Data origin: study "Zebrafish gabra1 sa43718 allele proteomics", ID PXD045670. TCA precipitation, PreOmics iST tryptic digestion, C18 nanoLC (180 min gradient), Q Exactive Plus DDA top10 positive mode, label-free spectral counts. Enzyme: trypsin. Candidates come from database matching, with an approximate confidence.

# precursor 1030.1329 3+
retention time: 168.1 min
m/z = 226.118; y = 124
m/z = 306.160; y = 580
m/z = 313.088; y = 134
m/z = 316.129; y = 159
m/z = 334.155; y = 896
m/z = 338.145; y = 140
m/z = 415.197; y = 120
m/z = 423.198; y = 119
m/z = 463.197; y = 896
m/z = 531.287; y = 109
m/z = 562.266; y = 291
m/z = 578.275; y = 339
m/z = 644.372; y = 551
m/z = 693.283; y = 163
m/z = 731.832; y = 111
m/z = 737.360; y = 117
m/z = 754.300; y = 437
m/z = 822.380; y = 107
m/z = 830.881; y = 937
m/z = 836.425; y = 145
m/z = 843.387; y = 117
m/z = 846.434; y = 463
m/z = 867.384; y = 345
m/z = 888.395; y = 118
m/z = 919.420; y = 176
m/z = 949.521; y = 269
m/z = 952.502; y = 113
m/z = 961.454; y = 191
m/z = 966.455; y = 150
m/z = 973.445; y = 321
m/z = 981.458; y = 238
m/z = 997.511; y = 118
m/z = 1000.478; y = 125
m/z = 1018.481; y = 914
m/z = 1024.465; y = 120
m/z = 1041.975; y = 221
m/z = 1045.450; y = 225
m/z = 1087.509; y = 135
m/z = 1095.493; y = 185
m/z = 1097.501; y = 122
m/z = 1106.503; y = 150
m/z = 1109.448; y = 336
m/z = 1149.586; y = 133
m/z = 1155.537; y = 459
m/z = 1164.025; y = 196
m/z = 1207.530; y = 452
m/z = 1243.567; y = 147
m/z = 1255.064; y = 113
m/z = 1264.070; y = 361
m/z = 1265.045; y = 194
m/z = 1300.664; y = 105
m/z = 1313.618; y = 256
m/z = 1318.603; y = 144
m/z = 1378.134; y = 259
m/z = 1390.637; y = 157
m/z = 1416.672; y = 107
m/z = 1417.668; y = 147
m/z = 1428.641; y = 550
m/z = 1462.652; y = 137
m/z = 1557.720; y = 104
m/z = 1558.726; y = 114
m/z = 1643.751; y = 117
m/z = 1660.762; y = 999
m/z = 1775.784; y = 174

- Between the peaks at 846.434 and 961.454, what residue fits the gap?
  The difference is 115.020, which corresponds to aspartate (D), residue mass 115.027.

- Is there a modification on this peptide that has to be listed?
  No, none.

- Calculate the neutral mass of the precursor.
  Subtract 1.00728 from the m/z and multiply the result by 3: 3087.377 Da.

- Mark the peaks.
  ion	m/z
y4	531.287
y5 +L	644.372
y7 +SD	846.434
y8 +D	961.454
y9 +G	1018.481
y10 +H	1155.537
y10^2	578.275
y11 +Y	1318.603
y13 +GS	1462.652
y13^2	731.832
y15 +PT	1660.762
y15^2	830.881
y16 +D	1775.784
y16^2	888.395
y18^2 +GI	973.445
y19^2 +H	1041.975
y20^2 +E	1106.503
y22^2 +SD	1207.530
y23^2 +I	1264.070
y25^2 +EV	1378.134
b2 +FW	334.155
b3 +E	463.197
b4 +V	562.266
b11	1313.618
b12 +D	1428.641
y9-18	1000.478
y20-18^2	1097.501
y23-18^2	1255.064
a2	306.160
parent-17^3	1024.465
int. WE	316.129
int. WEV	415.197
int. HGID	423.198

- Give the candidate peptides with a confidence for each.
  FWEVISDEHGIDPTGSYHGDSDLQLDR - confident, 99%

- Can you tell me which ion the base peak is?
  At m/z 1660.762 the ion is y15, which denotes the last 15 residues (PTGSYHGDSDLQLDR), charge 1+.

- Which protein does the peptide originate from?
  Tubulin beta chain (tubb4b, Q6P5M9), residues 20 to 46 (other genes whose proteins hold it: 1).

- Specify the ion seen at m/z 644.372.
  That peak, m/z 644.372, is y5: the last 5 residues (LQLDR), charge 1+.